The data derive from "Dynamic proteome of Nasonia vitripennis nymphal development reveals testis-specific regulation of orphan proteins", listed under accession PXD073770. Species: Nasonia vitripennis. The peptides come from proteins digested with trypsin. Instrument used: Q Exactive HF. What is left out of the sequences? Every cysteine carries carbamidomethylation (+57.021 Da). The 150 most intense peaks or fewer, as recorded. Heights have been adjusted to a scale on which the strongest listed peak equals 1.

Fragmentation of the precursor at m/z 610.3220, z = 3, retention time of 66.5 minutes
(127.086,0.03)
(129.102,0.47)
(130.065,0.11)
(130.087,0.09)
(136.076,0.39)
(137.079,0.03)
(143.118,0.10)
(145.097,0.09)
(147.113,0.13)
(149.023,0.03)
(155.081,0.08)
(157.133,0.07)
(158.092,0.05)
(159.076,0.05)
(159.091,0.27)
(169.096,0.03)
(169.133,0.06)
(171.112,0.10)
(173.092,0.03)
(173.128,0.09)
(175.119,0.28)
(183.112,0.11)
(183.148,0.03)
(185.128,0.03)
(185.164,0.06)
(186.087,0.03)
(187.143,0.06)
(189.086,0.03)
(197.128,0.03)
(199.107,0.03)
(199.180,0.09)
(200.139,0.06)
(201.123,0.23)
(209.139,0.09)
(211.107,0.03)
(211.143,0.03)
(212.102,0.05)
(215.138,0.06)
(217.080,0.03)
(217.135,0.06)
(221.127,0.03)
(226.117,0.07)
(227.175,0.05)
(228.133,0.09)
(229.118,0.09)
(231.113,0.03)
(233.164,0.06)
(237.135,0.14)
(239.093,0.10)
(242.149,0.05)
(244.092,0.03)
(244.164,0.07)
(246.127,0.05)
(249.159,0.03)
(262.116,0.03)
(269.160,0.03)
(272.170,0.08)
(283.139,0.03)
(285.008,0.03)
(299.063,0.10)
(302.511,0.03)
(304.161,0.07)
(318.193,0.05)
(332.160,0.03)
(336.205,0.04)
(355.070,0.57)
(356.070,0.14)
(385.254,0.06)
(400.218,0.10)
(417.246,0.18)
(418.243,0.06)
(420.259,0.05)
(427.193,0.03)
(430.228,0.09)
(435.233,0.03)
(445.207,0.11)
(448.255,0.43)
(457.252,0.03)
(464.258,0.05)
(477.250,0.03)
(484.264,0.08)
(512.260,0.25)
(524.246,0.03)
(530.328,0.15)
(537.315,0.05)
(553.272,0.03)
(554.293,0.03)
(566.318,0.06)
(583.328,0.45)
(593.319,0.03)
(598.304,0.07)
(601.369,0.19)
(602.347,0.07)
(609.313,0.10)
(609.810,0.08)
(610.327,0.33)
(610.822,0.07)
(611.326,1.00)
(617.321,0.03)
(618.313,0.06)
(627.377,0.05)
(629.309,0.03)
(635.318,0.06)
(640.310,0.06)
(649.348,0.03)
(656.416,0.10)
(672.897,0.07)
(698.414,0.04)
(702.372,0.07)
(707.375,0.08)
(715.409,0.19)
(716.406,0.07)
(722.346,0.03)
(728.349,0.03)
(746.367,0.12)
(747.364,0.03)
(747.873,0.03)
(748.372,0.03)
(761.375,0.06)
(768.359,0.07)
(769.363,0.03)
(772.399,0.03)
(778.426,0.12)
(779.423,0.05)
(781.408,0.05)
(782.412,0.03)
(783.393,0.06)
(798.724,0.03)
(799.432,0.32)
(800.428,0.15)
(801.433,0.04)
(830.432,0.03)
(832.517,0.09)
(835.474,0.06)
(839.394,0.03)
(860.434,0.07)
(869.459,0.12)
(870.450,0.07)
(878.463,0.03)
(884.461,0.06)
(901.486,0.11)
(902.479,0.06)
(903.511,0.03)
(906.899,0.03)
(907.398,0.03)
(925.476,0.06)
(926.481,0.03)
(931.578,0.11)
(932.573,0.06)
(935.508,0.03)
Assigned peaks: y1 175.119 | imm(W) 159.091 | a2 201.123 | y5 601.369 | y6 715.409 | y3 417.246 | y4 530.328 | y7 901.486 | y3-17 400.218 | b2 229.118 | y2 304.161 | y6 13C 716.406 | b7-17 783.393 | y7-17 884.461 | y1-17 158.092 | b2-18 211.107
Call: EVNKLSEQWNALIER (very high, 99%)
PTMs: none
Molecular formula: C80H129N23O26
Monoisotopic mass: 1827.9479 Da
Mass error: -2.0 ppm
Explained intensity: 16%
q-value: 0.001
Residues the ladder does not order: E1-V2, N3-Q8